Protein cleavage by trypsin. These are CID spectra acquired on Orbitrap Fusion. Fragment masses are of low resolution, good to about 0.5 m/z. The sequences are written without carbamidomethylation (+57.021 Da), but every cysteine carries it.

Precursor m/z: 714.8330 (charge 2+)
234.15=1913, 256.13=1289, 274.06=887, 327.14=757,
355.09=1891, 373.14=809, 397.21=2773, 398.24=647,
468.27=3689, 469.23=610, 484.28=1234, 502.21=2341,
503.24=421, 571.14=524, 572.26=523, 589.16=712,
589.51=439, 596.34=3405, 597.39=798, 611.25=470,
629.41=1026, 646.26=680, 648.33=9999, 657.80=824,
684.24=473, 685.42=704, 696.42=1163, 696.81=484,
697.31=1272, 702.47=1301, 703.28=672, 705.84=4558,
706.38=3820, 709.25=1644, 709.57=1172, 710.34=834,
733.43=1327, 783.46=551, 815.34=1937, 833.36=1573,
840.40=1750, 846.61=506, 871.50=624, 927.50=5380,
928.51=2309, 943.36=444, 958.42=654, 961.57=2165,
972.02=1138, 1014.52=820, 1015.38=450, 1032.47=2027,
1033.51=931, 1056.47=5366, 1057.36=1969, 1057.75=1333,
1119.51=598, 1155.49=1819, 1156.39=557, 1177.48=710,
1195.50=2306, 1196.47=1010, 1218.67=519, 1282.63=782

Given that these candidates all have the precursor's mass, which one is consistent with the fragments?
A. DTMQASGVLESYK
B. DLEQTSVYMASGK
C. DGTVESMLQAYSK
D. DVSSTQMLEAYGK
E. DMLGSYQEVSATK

C fits best.

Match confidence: 0.99
Peaks accounted for:
- y2, 234.15
- b3-H2O, 256.13
- b3, 274.06
- b4-H2O or y6^2, 355.09
- b4, 373.14
- y3, 397.21
- y3+i, 398.24
- y4, 468.27
- y4+i, 469.23
- b5-H2O, 484.28
- b5, 502.21
- b5+i, 503.24
- b6-H2O, 571.14
- b6, 589.16
- y5, 596.34
- y5+i, 597.39
- y12-H2O^2, 648.33
- y12^2, 657.80
- precursor-H2O^2, 705.84
- y6, 709.25
- b8-H2O, 815.34
- b8, 833.36
- y7, 840.40
- y8, 927.50
- y8+i, 928.51
- b9-H2O, 943.36
- b9, 961.57
- b10-H2O, 1014.52
- b10, 1032.47
- b10+i, 1033.51
- y9, 1056.47
- y9+i, 1057.36
- y10, 1155.49
- y10+i, 1156.39
- b11-H2O, 1177.48
- b11, 1195.50
- b11+i, 1196.47
- b12, 1282.63